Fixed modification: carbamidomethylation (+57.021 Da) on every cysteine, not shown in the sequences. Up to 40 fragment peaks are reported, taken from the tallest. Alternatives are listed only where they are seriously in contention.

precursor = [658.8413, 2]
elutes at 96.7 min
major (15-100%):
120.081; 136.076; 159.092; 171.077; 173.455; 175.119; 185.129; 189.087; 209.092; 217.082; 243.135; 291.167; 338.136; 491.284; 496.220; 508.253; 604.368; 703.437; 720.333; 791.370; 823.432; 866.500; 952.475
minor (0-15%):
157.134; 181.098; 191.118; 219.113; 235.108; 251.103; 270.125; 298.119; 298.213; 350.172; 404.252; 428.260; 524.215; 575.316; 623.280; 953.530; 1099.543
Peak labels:
120.081 Imm-F
136.076 Imm-Y
189.087 a2
217.082 b2
291.167 y3
350.172 int(SYV)
404.252 y4
491.284 y5
604.368 y6
703.437 y7
866.500 y8
953.530 y9
Sequence: TDFSYVLSISGK 99%
Monoisotopic mass: 1315.6660 Da | Precursor mass error: +1.6 ppm | Intensity explained: 35% | Bonds covered: 8 of 11 | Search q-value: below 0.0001 | Protein: Pyridoxamine 5'-phosphate oxidase family protein (pdxH3, D5RBV9) | Taxon: Fusobacterium nucleatum | Residues the ladder does not order: T1-D2, S10-K12

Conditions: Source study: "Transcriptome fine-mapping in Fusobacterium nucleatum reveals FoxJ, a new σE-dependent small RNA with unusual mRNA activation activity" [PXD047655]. Organism(s): Fusobacterium nucleatum subsp. nucleatum ATCC 23726. Experimental condition: strain: ATCC 23726; material: cells; genome: NZ_CP028109.1. The protease here was trypsin. Fragmentation: HCD; instrument: Orbitrap Fusion.